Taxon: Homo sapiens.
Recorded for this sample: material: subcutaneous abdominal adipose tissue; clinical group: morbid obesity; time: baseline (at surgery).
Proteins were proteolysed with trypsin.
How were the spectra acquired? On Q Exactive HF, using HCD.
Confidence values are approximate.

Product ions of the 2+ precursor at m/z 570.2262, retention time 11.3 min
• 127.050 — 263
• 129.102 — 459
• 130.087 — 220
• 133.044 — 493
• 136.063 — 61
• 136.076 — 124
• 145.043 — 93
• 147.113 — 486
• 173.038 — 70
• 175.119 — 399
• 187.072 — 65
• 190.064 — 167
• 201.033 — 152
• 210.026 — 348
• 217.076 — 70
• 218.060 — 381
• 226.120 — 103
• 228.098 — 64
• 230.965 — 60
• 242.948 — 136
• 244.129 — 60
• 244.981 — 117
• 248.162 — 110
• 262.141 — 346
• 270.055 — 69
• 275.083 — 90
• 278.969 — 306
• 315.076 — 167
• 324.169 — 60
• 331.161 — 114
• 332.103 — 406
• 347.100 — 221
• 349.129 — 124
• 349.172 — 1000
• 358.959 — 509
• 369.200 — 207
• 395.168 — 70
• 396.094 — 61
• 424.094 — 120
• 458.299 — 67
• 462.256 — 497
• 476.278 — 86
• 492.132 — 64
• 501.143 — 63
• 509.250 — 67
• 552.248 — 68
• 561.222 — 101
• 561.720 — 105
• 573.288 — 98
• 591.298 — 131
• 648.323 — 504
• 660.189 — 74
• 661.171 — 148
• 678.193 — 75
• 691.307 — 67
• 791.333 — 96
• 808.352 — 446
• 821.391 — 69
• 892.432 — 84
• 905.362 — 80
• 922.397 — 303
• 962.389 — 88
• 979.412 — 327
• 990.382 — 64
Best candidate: C(+57.02)GNC(+57.02)GEISDK [0.99]
Elemental formula: C42H70N14O19S2
Calculated monoisotopic mass: 1138.4383 Da
Error: -0.4 ppm
Intensity explained: 64%
Backbone bonds with an ion: 9 of 9
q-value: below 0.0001
Protein match: CXXC motif containing zinc binding protein (CZIB, Q9NWV4)
Taxon: Homo sapiens
Precursor neutral mass: 1138.438 Da
Peaks accounted for: 147.11 [y1]; 262.14 [y2]; 349.17 [y3]; 462.26 [y4]; 591.30 [y5]; 648.32 [y6]; 808.35 [y7]; 922.40 [y8]; 979.41 [y9]; 218.06 [b2]; 332.10 [b3]; 492.13 [b4]; 678.19 [b6]; 129.10 [y1-H2O]; 130.09 [y1-NH3]; 244.13 [y2-H2O]; 331.16 [y3-H2O]; 573.29 [y5-H2O]; 791.33 [y7-NH3]; 905.36 [y8-NH3]; 962.39 [y9-NH3]; 315.08 [b3-NH3]; 660.19 [b6-H2O]; 661.17 [b6-NH3]; 133.04 [a1]; 190.06 [a2]; 561.22 [parent-H2O(2+)]; 561.72 [parent-NH3(2+)]; 187.07 [int(GE)]; 275.08 [int(NC(+57.02))]; 347.10 [int(C(+57.02)GE)]